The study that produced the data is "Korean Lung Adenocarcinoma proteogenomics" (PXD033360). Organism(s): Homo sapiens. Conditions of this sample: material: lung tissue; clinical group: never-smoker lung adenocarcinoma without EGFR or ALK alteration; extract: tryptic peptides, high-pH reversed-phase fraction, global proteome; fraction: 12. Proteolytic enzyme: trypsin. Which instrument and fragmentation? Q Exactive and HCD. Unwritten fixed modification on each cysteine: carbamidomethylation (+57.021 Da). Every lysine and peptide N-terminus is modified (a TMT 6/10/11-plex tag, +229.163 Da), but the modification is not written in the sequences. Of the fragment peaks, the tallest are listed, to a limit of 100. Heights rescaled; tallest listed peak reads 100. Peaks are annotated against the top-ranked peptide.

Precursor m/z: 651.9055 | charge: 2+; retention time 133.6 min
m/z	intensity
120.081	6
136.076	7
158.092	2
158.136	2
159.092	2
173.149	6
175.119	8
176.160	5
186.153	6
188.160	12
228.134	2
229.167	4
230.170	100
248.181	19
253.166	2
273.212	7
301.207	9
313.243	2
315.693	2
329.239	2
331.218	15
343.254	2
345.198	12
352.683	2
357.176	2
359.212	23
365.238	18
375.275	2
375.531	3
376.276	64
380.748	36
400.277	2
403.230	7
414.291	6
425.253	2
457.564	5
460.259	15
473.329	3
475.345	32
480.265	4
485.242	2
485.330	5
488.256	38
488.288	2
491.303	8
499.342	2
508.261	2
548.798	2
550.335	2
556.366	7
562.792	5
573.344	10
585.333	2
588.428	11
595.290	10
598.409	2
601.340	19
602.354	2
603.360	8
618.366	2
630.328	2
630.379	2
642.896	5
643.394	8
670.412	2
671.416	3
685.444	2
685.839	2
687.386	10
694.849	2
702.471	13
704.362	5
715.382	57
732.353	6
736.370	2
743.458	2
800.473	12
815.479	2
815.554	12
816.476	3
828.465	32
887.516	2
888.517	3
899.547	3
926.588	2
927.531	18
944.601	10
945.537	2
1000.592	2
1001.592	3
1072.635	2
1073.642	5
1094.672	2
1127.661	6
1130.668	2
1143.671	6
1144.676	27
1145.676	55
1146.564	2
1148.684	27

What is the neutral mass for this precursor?
1301.796 Da, where the mass equals 2 times (m/z − 1.00728).

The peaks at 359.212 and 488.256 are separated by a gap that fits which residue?
For a gap of 129.044, the match is glutamate (E), with residue mass 129.043.

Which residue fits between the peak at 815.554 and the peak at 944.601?
With a residue mass of 129.043, glutamate (E) matches the gap of 129.047.

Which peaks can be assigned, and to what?
376.276 (y_1), 475.345 (y_2), 588.428 (y_3), 702.471 (y_4), 815.554 (y_5), 944.601 (y_6), 359.212 (b_1), 488.256 (b_2), 601.340 (b_3), 715.382 (b_4), 828.465 (b_5), 927.531 (b_6), 685.444 (y_4-NH3), 926.588 (y_6-H2O), 331.218 (a_1), 460.259 (a_2), 573.344 (a_3), 687.386 (a_4), 800.473 (a_5), 642.896 (precursor-H2O^2+), 643.394 (precursor-NH3^2+), 228.134 (LN internal), 357.176 (ELN internal), 230.170 (cleaved tag)

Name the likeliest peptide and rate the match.
EELNIVK
ID confidence: secure, 99%
Runners-up: -

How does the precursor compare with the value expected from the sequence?
m/z calculated: 651.9053. Resulting error: +0.3 ppm.

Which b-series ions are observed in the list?
b1, b2, b3, b4, b5 and b6.

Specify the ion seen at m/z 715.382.
m/z 715.382 = b_4; the first 4 residues (EELN), charge 1+.